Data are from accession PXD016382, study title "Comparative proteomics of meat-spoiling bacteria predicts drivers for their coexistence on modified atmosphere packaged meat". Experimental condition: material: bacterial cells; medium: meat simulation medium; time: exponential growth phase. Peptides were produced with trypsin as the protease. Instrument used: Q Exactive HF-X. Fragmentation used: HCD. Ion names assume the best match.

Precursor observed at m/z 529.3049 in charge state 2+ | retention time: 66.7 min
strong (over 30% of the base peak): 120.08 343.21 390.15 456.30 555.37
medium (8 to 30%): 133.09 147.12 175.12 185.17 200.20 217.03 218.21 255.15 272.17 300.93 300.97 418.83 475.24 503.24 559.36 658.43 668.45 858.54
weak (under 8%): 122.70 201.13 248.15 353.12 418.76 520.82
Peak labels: 456.30: y4 | 555.37: y5 | 120.08: F immonium | 390.15: b3 | 343.21: y3 | 503.24: b4 | 475.24: a4 | 272.17: y2 | 668.45: y6 | 175.12: y1 | 255.15: y2-NH3
Ranked matches:
1. [Gln->pyro-Glu]-QMFLVLAPR - 99%
Mods: cyclisation to pyroglutamate on the N-terminus | Chemical formula: C50H80N12O11S | Monoisotopic mass: 1056.5790 Da | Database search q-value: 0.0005 | Measured neutral mass: 1056.595 Da